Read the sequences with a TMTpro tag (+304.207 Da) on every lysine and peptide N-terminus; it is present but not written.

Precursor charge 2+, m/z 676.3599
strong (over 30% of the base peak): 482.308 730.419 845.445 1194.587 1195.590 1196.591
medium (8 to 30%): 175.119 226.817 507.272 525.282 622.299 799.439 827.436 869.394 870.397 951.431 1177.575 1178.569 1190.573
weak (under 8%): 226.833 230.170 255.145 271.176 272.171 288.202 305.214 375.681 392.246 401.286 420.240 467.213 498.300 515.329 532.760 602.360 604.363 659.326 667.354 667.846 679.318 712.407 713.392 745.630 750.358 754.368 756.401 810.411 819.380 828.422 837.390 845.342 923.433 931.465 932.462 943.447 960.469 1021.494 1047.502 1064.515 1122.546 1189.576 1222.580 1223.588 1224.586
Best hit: SDN[Deamidated]GASNLLR
Probability: 0.99
Modifications: deamidation on N3 | Chemical formula: C49[13C]7H95N15[15N]2O21 | Calculated monoisotopic mass: 1350.7064 Da | Mass error: -0.9 ppm | Intensity explained: 45% | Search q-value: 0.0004 | Measured neutral mass: 1350.705 Da
Assigned peaks: [(175.119, "y1"), (271.176, "y2-NH3"), (288.202, "y2"), (305.214, "intact tag"), (392.246, "b1"), (401.286, "y3"), (498.300, "y4-NH3"), (507.272, "b2"), (515.329, "y4"), (602.360, "y5"), (622.299, "b3"), (667.354, "precursor-H2O^2"), (667.846, "precursor-NH3^2"), (679.318, "b4"), (712.407, "y7-H2O"), (713.392, "y7-NH3"), (730.419, "y7"), (750.358, "b5"), (819.380, "b6-H2O"), (827.436, "y8-H2O"), (828.422, "y8-NH3"), (837.390, "b6"), (845.445, "y8"), (923.433, "a7"), (943.447, "y9-NH3"), (951.431, "b7"), (960.469, "y9"), (1064.515, "b8")]

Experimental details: Protein digestion was performed with trypsin. Instrument used: Orbitrap Fusion Lumos.